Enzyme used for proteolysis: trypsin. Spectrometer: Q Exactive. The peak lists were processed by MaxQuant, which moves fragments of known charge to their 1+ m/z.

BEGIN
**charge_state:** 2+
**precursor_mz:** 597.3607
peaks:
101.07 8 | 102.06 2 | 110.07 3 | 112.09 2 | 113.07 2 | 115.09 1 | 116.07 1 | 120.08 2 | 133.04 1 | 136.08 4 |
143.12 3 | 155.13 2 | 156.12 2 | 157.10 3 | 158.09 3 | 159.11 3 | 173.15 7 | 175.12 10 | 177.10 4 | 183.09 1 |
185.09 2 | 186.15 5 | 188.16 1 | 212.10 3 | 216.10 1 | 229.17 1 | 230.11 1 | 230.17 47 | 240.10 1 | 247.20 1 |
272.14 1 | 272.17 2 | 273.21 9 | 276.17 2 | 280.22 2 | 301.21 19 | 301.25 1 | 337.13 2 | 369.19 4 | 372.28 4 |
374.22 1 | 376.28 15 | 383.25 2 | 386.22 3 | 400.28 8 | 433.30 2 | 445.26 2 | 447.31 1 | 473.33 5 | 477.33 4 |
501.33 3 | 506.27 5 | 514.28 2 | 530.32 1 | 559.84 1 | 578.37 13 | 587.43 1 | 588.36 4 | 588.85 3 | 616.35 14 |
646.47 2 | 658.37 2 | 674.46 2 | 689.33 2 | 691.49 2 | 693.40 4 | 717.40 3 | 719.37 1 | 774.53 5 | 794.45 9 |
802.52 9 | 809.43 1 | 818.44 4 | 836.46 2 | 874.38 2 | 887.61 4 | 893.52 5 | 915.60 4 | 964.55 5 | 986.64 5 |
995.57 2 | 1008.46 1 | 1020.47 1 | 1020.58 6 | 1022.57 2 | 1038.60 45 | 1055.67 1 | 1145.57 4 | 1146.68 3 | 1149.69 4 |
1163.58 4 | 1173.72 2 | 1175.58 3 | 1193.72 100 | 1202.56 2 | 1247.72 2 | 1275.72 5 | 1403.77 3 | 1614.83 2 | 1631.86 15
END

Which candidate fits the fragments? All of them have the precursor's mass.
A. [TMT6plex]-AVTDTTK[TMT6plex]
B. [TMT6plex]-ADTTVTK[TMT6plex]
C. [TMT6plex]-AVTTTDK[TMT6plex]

A, peptide [TMT6plex]-AVTDTTK[TMT6plex]. The number of matched b and y ions is 12 for A, 6 for B and 8 for C.

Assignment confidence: confident
Peak annotations: parent 1193.72; whole tag 230.17; b1 301.21; y1 376.28; b4 616.35; y3 578.37; y5 794.45; a1 273.21; b2 400.28; y6 893.52; a3 473.33; y2 477.33; y4 693.40; b6 818.44; parent-H2O^2 588.36; a2 372.28; b3 501.33; parent-NH3^2 588.85; b5 717.40